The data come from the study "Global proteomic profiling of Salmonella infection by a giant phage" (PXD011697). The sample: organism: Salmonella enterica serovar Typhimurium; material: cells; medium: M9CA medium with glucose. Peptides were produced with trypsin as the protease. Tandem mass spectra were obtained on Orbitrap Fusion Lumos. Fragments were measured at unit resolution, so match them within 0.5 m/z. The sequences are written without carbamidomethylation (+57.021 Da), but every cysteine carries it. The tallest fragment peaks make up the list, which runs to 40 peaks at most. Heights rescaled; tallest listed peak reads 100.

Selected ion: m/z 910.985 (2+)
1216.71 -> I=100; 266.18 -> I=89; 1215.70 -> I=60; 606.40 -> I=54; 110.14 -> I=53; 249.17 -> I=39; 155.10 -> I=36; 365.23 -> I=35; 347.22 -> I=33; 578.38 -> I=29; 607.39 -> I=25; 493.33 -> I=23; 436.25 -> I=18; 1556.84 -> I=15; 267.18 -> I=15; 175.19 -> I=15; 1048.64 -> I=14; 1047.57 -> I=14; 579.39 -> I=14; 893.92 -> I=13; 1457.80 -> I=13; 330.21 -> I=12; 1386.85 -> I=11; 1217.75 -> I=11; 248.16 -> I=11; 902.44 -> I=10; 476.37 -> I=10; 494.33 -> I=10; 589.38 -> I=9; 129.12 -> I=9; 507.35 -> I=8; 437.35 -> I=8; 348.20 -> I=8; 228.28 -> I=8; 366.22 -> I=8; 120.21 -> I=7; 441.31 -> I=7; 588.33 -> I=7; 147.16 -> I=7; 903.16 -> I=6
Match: HQVAGLPAPEVFVTAER
Estimated probability: 99%
Chemical formula: C82H129N23O24 | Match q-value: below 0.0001 | Observed mass: 1819.955 Da | Residues the ladder does not order: H1-Q2, P7-A8, P9-E16
Matched peaks: 120.21 Imm-F; 175.19 y1; 248.16 b2-H2O; 249.17 b2-NH3; 266.18 b2; 347.22 b3-H2O; 365.23 b3; 366.22 b3 M+1; 436.25 b4; 476.37 y4 or b5-NH3; 493.33 b5; 494.33 b5 M+1; 578.38 a6; 588.33 b6-H2O; 589.38 b6-NH3; 606.40 b6; 607.39 b6 M+1; 1047.57 y9; 1215.70 y11